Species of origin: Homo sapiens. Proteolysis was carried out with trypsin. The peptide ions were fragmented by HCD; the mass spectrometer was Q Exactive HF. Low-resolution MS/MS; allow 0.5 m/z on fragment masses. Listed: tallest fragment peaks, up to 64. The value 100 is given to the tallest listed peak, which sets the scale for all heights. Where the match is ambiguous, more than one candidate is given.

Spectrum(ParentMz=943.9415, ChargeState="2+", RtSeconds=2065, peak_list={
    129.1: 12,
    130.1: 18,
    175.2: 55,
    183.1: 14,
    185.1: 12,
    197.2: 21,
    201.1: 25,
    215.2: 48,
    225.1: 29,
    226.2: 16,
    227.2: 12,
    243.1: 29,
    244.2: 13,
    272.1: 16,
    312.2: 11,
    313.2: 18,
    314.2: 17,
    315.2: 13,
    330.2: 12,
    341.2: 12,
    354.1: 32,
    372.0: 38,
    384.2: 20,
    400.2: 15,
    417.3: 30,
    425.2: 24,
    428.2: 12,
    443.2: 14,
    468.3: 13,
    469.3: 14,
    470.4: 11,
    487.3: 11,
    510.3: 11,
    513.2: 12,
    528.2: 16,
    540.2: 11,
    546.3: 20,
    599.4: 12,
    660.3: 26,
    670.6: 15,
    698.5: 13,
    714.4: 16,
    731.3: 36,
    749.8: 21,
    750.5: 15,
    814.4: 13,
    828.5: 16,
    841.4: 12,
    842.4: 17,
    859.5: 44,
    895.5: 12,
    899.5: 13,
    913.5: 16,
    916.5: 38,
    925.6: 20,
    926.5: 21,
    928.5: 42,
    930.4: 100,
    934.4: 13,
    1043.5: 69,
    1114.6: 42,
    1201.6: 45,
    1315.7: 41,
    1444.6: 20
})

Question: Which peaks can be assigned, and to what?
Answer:
175.2: y1
215.2: a2
225.1: b2-H2O
243.1: b2
354.1: b3-H2O
372.0: b3
400.2: y3-NH3
417.3: y3
425.2: b4-H2O
443.2: b4
528.2: y4-H2O
546.3: y4
660.3: y5
714.4: y6-NH3
731.3: y6
841.4: y7-H2O
842.4: y7-NH3
859.5: y7
930.4: y8
1043.5: y9
1114.6: y10
1201.6: y11
1315.7: y12
1444.6: y13

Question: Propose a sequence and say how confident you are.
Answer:
  ELEAENSALAQANENQR 0.99

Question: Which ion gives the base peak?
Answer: The ion at m/z 930.4 is y8, corresponding to the last 8 residues (AQANENQR), charge 1+.